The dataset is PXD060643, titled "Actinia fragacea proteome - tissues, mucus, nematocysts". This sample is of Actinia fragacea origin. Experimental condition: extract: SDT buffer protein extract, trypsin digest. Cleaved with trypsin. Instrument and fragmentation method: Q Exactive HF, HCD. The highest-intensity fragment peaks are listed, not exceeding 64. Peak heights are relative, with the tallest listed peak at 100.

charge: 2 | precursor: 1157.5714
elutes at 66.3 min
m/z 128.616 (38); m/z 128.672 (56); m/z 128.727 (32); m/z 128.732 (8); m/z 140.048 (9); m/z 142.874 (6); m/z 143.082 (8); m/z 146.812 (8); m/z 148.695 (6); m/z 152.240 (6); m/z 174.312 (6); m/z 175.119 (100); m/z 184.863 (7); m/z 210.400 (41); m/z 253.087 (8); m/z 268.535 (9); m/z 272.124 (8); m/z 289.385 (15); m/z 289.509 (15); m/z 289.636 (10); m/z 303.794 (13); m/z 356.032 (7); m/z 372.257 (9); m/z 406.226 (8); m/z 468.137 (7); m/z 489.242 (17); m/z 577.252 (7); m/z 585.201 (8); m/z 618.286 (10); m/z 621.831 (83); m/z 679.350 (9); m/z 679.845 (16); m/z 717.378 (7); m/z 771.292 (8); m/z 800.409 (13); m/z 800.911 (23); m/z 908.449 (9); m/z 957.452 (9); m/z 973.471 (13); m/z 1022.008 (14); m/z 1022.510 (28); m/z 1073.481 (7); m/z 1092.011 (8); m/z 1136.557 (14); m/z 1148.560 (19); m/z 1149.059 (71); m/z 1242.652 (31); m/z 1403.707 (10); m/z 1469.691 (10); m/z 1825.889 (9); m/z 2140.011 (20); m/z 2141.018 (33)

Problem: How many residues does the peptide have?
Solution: Peptide length = 20 residues.

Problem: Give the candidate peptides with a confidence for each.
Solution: AAELNSELEDLRNQLEQADR - near certain

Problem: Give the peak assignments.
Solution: 175.119 = y1+ | 621.831 = y10++ | 1149.059 = prec-NH3++ | 2141.018 = b19+ isotope | 1242.652 = y10+ | 1022.510 = y17++ isotope | 800.911 = y13++ isotope | 2140.011 = b19+ | 1148.560 = prec-H2O++ | 489.242 = y4+ | 1022.008 = y17++ | 800.409 = y13++ | 973.471 = y8+ | 1469.691 = y12-NH3+ | 618.286 = y5+ | 679.350 = y11++ | 957.452 = b9+ | 1825.889 = b16+ | 908.449 = y15++ | 143.082 = b2+ | 272.124 = b3+